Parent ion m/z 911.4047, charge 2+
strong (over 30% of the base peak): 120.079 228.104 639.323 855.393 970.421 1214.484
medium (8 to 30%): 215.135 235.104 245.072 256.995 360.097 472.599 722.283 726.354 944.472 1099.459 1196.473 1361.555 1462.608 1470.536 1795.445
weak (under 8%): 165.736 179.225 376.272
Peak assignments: 120.079 imm F, 245.072 int ED, 360.097 int DED, 639.323 b3, 726.354 b4, 855.393 b5, 970.421 b6, 1099.459 b7, 1196.473 b8-H2O, 1214.484 b8, 1361.555 b9
First choice: (+229.16)-FFDSEDEDFEILS
Est. probability: 99%
Modified residues: a TMT 6/10/11-plex tag on the N-terminus
Formula: C80[13C]4H117N14[15N]O30
Theoretical neutral mass: 1820.8195 Da
Precursor mass error: -13.5 ppm
Matched intensity: 74%
Bonds covered: 7 of 12
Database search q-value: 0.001
Source protein: Cysteine protease ATG4B (Atg4b, Q8BGE6)
Taxon: Mus musculus
Measured neutral mass: 1820.795 Da
Order not fixed by the main ion series: F1-D3, E10-S13

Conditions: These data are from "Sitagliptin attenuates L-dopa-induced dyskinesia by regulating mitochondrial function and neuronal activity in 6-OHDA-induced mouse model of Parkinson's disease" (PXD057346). In terms of species, the sample is from Mus musculus. For digestion, trypsin was used. Fragmentation: HCD; instrument: Orbitrap Exploris 240.